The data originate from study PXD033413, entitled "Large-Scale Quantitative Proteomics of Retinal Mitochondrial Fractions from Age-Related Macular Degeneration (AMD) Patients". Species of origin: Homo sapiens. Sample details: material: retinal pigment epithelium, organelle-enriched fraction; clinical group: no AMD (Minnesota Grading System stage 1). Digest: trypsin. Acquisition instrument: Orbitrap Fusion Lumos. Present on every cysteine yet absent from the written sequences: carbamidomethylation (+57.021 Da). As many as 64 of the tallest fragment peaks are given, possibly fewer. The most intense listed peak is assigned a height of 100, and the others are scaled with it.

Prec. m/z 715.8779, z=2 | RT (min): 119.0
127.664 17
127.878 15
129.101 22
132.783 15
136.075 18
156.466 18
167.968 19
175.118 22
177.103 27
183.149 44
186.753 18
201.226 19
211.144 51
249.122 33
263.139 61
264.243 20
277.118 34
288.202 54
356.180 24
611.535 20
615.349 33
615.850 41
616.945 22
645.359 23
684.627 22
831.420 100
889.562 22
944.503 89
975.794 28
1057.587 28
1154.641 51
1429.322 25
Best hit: FEPLLGEELDLR (confident)
Mass error: -2.8 ppm
Intensity explained: 51%
Protein's organism: Homo sapiens
Annotation:
127.664 17 ?
127.878 15 ?
129.101 22 ?
132.783 15 ?
136.075 18 ?
156.466 18 ?
167.968 19 ?
175.118 22 y1
177.103 27 ?
183.149 44 int. PL-CO
186.753 18 ?
201.226 19 ?
211.144 51 int. PL
249.122 33 a2
263.139 61 ?
264.243 20 ?
277.118 34 b2
288.202 54 y2
356.180 24 ?
611.535 20 ?
615.349 33 ?
615.850 41 ?
616.945 22 ?
645.359 23 y5
684.627 22 ?
831.420 100 y7
889.562 22 ?
944.503 89 y8
975.794 28 ?
1057.587 28 y9
1154.641 51 y10
1429.322 25 ?